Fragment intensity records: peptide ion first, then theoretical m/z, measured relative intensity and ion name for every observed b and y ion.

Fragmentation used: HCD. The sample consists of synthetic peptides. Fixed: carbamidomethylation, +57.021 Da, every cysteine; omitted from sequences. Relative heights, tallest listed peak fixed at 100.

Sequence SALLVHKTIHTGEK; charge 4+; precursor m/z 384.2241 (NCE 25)
459.273[100] = y12+++
575.322[56] = y10++
525.788[49] = y9++
421.579[44] = y11+++
383.884[35] = y10+++
159.076[32] = b2
631.864[29] = y11++
482.952[25] = y13+++
350.861[15] = y9+++
434.225[14] = y4
147.113[11] = y1
785.415[10] = y7
913.510[10] = y8
286.145[8] = y5++
457.259[6] = y8++
571.283[6] = y5
333.177[5] = y3
272.160[2] = b3
688.406[2] = y12++

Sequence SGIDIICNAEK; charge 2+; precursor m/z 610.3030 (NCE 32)
962.461[100] = y8
734.350[95] = y6
621.266[65] = y5
373.172[57] = b4
147.113[51] = y1
847.434[38] = y7
258.145[35] = b3
461.235[23] = y4
486.256[18] = b5
347.193[9] = y3
145.061[8] = b2
276.155[8] = y2
944.451[6] = b9
1075.545[6] = y9
599.340[5] = b6

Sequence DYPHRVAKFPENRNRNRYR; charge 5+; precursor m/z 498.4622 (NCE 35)
383.543[100] = y8+++
458.908[27] = y10+++
175.119[20] = y1
507.931[20] = y11+++
279.098[13] = b2
550.629[13] = y12+++
574.308[13] = y13+++
607.331[13] = y14+++
687.859[13] = y10++
670.841[7] = b11++

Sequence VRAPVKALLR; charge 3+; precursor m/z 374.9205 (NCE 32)
472.324[100] = y4
327.214[46] = b3
523.335[43] = b5
401.287[32] = y3
600.419[32] = y5
175.119[20] = y1
288.203[15] = y2
256.177[9] = b2
361.737[9] = b7++
651.430[7] = b6
424.267[6] = b4
300.713[5] = y5++
699.488[3] = y6
164.111[2] = b3++
212.637[2] = b4++
434.292[1] = y8++

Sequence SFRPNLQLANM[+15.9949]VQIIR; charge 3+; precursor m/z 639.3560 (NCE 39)
843.447[100] = b7
602.305[98] = b5
529.346[70] = y4
175.119[66] = y1
628.414[57] = y5
715.389[48] = b6
391.209[40] = b3
401.287[30] = y3
288.203[27] = y2
358.198[27] = b6++
422.227[19] = b7++
889.492[19] = y7
956.531[16] = b8
235.108[13] = b2
301.656[11] = b5++
775.449[11] = y6
960.530[11] = y8
1027.568[10] = b9
1141.611[10] = b10
478.769[9] = b8++
488.262[4] = b4
514.288[4] = b9++
644.827[4] = b11++
1073.614[4] = y9
196.108[2] = b3++

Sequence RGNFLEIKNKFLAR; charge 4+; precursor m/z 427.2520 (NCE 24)
475.241[100] = b4
559.838[85] = y9++
495.316[35] = y8++
359.240[30] = y3
328.173[25] = b3
438.774[25] = y7++
253.658[15] = y4++
330.547[15] = y8+++
600.846[15] = b10++
246.156[10] = y2
411.256[10] = y10+++
449.923[10] = b11+++
506.309[10] = y4
588.325[10] = b5
616.380[10] = y10++
717.368[10] = b6
294.666[5] = b5++

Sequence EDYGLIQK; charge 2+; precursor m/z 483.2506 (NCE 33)
558.361[100] = y5
147.113[53] = y1
388.255[49] = y3
275.171[46] = y2
721.424[30] = y6
501.340[17] = y4
245.077[16] = b2
836.451[10] = y7
361.216[6] = y6++

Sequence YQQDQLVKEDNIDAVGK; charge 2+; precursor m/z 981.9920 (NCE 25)
204.134[100] = y2
1088.558[95] = y10
836.431[77] = y15++
374.240[75] = y4
875.426[59] = b7
1187.627[58] = y11
1589.744[58] = b13
830.894[52] = b14++
1247.590[48] = b10
1759.850[48] = b15
960.463[47] = y9
776.357[44] = b6
292.129[43] = b2
716.394[33] = y7
831.421[33] = y8
1543.796[32] = y14
489.267[30] = y5
535.215[30] = b4
880.429[29] = b15++
1660.781[29] = b14
1428.769[28] = y13
1474.717[28] = b12
303.203[27] = y3
714.888[25] = y13++
795.376[24] = b13++
1300.711[23] = y12
663.273[19] = b5
772.402[18] = y14++
1132.563[15] = b9
1671.855[15] = y15
147.113[14] = y1

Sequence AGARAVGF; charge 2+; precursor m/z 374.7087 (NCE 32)
166.086[100] = y1
677.373[54] = y7
583.331[49] = b7
223.108[34] = y2
356.204[31] = b4
427.241[29] = b5
526.310[23] = b6
620.352[20] = y6
129.066[10] = b2
549.314[7] = y5

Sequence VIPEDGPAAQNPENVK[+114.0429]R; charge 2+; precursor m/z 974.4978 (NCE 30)
868.422[100] = y15++
856.464[26] = y6
970.506[17] = y7
1098.565[14] = y8
1169.602[9] = y9
697.860[7] = y12++
1337.692[6] = y11
1394.714[6] = y12
175.119[5] = y1
669.350[5] = y11++
755.374[5] = y13++
1735.836[5] = y15
417.257[4] = y2
630.368[3] = y4
924.964[3] = y16++
1509.740[3] = y13
213.160[2] = b2
516.325[2] = y3
819.895[1] = y14++
1240.639[1] = y10
1638.783[1] = y14